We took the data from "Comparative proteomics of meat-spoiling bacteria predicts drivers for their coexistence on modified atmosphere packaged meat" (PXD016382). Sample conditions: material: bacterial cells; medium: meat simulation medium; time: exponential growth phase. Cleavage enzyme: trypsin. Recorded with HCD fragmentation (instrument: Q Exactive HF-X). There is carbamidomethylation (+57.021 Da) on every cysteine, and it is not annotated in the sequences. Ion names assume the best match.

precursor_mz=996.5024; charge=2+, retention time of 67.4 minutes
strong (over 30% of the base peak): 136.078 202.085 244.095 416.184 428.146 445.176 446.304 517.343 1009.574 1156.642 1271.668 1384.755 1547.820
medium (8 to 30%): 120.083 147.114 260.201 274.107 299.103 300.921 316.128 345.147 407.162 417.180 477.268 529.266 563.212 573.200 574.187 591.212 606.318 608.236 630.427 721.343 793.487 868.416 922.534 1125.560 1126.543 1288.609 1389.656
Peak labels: 147.11 [y1 +K], 260.20 [y2 +I], 446.30 [y4 +SV], 517.34 [y5 +A], 630.43 [y6 +I], 793.49 [y7 +Y], 922.53 [y8 +E], 1009.57 [y9 +S], 1156.64 [y10 +F], 1271.67 [y11 +D], 1384.76 [y12 +L], 1547.82 [y13 +Y], 202.09 [b2 +SN], 316.13 [b3 +N], 445.18 [b4 +E], 608.24 [b5 +Y], 299.10 [b3-NH3], 428.15 [b4-NH3], 591.21 [b5-NH3], 417.18 [a4], 244.10 [NE internal], 407.16 [NEY internal], 120.08 [F immonium], 136.08 [Y immonium]
Call: SNNEYLDFSEYIASVIK, probability 0.99
Molecular formula: C90H134N20O31
Theoretical neutral mass: 1990.9524 Da
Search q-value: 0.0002
From protein: Uncharacterized protein (CNY62_00430, A0A1D2L5Z1)
Organism: Brochothrix thermosphacta